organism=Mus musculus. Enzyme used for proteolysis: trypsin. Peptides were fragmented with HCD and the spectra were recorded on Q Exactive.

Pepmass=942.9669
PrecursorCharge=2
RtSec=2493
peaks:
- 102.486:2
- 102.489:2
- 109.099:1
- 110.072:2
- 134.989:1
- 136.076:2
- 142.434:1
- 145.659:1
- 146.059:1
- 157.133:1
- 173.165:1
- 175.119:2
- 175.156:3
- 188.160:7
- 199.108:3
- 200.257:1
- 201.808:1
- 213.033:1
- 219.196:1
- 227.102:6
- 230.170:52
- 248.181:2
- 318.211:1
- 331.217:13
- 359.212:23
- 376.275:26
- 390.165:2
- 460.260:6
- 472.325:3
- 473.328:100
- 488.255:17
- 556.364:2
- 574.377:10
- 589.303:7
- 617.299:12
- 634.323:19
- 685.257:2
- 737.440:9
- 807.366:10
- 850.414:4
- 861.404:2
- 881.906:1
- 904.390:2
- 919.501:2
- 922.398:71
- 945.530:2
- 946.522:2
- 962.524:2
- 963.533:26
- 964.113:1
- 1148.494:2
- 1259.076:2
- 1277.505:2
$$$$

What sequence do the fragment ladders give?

For the precursor at m/z 942.9669 in charge state 2+, the neutral mass is 1883.919 Da.

y series (read from the C-terminus; start 19.018, water plus a proton):
y1 376.275: +357.257 = K(+229.16)
y2 473.328: +97.053 = P
y3 574.377: +101.049 = T
y4 737.440: +163.063 = Y
y6 963.533: +226.093 = perhaps E + P (order unknown)
End of the y ladder to MH+: 921.39 = an open gap

b ladder (N-terminus first), start = proton (1.007):
b1 359.212: +358.205 = E with the terminal +229.16
b2 488.255: +129.043 = E
b3 617.299: +129.044 = E
b4 807.366: +190.067 = W(+3.99)
b5 922.398: +115.032 = D
b7 1148.494: +226.096 = perhaps E + P (order unknown)

Combined: (+229.16)-EEEW(+3.99)D[226.096]YTPK(+229.16). These steps give only the mass of each gap.

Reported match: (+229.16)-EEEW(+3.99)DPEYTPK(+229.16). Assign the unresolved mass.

PE weighs 226.095, for the gap of 226.096.
The peptide's calculated mass is 1883.919 Da.

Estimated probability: 90%
Annotation:
376.275  y1
473.328  y2
574.377  y3
737.440  y4
963.533  y6
359.212  b1
488.255  b2
617.299  b3
807.366  b4
922.398  b5
1148.494  b7
556.364  y3-H2O
945.530  y6-H2O
904.390  b5-H2O
331.217  a1
460.260  a2
589.303  a3
199.108  internal TP
227.102  internal PE
390.165  internal PEY
136.076  Imm-Y
230.170  cleaved tag